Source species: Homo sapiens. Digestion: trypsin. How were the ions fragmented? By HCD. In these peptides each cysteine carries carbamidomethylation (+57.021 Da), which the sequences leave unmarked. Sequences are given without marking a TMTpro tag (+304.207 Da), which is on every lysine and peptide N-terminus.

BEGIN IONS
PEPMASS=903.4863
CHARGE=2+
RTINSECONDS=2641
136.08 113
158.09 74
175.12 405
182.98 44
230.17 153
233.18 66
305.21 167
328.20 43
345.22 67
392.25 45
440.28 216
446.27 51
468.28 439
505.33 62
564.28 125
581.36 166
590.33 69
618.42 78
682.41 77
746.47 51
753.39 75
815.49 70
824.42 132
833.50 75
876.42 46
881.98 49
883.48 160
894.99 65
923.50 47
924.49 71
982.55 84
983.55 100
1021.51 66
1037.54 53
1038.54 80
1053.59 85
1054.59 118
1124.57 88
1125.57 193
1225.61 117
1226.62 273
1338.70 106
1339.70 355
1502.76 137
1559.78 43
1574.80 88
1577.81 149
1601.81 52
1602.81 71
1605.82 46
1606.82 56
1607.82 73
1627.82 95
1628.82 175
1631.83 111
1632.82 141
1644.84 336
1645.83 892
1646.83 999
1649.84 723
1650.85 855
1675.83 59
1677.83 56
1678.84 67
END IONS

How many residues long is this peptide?
Residues: 14.

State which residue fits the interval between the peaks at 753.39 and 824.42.
The match is alanine (A): gap 71.03, residue mass 71.04.

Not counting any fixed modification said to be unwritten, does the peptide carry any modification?
No modifications to list.

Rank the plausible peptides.
#1 YLTSNVAYGSTGIR [99%]

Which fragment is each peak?
175.12  y1
345.22  y3
446.27  y4
590.33  y6
753.39  y7
824.42  y8
923.50  y9
1037.54  y10
1124.57  y11
1225.61  y12
1338.70  y13
468.28  b1
581.36  b2
682.41  b3
883.48  b5
982.55  b6
1053.59  b7
158.09  y1-NH3
328.20  y3-NH3
440.28  a1
136.08  immonium Y
305.21  cleaved tag
983.55  b6 iso1

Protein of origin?
Pantothenate kinase 2, mitochondrial (PANK2, Q9BZ23), residues 251 to 264 (shared; other genes: 1).